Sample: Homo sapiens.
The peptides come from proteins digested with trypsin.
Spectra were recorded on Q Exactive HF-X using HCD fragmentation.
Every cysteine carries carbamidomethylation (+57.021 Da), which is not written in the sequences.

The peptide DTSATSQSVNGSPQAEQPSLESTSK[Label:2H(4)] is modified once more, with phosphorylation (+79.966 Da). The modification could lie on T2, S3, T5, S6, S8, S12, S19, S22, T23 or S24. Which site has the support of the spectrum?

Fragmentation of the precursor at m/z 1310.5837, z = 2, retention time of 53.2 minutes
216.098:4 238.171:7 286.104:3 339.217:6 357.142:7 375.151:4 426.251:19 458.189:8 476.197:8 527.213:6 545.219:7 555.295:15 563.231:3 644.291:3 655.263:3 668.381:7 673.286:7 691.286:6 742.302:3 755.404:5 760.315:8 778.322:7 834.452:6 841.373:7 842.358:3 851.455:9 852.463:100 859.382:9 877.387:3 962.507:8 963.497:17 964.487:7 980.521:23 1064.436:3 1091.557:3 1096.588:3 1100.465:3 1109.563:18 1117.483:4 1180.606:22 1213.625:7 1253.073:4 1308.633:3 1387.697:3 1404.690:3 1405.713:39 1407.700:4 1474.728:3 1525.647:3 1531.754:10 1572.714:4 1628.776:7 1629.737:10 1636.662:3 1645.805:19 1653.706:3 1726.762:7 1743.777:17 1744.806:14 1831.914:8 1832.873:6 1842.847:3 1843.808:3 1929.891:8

The evidence from b8 at 778.322, y15 at 1629.737 and y16 at 1743.777 fits S12 and not S8. Putting the modification on S12 matches y15 at 1629.737, y16 at 1743.777 and y18 at 1929.891; putting it on S6 does not. Modification at S12 explains y15 at 1629.737, y16 at 1743.777 and y18 at 1929.891; modification at T5 does not. The modification resides on S12; written in full, DTSATSQSVNGS[Phospho]PQAEQPSLESTSK[Label:2H(4)].

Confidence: confident
Peak assignments: y8 (852.463), y13 (1405.713), y9 (980.521), y11 (1180.606), y16-H3PO4 (1645.805), y4 (426.251), y10 (1109.563), y9-NH3 (963.497), y16 (1743.777), y5 (555.295), y15-H3PO4 (1531.754), y15 (1629.737), b9-H2O (859.382), y18 (1929.891), b8-H2O (760.315), b5 (476.197), y18-H3PO4 (1831.914), y9-H2O (962.507), b5-H2O (458.189), b4-H2O (357.142), b8 (778.322), y2 (238.171), y6 (668.381), b6-H2O (545.219), b7-H2O (673.286), y16-NH3 (1726.762), y8-H2O (834.452), b7 (691.286), y3 (339.217), y7 (755.404), b4 (375.151), y14 (1572.714), b12-H3PO4 (1117.483), y24++ (1253.073), internal SQ (216.098), y10-H2O (1091.557), b9 (877.387), b6 (563.231), y14-H3PO4 (1474.728), b3-H2O (286.104), y17 (1842.847), y13-H2O (1387.697)